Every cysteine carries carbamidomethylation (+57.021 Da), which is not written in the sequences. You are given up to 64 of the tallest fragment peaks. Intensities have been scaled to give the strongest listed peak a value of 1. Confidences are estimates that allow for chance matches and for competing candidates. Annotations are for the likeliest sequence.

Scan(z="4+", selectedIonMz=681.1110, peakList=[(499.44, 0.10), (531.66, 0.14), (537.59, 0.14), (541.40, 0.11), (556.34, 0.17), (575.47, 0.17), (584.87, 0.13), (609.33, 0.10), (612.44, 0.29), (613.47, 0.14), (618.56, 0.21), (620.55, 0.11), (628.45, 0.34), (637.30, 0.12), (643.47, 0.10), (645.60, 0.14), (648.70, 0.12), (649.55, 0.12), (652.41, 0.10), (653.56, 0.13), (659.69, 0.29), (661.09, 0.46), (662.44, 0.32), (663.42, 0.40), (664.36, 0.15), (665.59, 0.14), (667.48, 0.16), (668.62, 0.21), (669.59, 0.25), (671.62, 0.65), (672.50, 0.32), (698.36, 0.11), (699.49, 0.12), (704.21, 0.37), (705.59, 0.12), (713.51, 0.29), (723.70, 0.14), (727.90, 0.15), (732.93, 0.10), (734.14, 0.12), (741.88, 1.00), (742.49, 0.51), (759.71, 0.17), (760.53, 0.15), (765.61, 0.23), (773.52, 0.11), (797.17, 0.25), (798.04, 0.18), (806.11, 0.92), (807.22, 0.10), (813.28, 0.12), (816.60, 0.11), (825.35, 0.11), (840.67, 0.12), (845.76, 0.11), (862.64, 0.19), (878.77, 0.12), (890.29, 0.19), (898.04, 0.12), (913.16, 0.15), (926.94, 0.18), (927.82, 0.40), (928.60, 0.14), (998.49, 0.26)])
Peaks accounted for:
mz,ion
637.30,y_5
628.45,y_11²⁺
741.88,y_14²⁺ +GGI
806.11,y_15²⁺ +Q
862.64,y_16²⁺ +L
661.09,y_18³⁺ +QE
704.21,y_19³⁺ +E
541.40,b_5
612.44,b_6 +A
998.49,b_9 +EQE
713.51,y_13²⁺ or a_7
613.47,b_6+i
Interpretation: VSLQLAEQELQGGISPHISPFTDVR, 99%
Monoisotopic mass: 2720.4133 Da; Precursor mass error: +0.6 ppm; Matched intensity: 32%; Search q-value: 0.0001; Neutral mass: 2720.415 Da

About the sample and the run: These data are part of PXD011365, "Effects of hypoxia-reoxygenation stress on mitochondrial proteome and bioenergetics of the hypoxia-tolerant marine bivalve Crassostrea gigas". Sample origin: Magallana gigas. Sample conditions: material: gill mitochondria; extract: phosphoprotein-enriched mitochondrial proteins. The proteins had been digested by trypsin. MS2 resolution: low (0.5 m/z tolerance).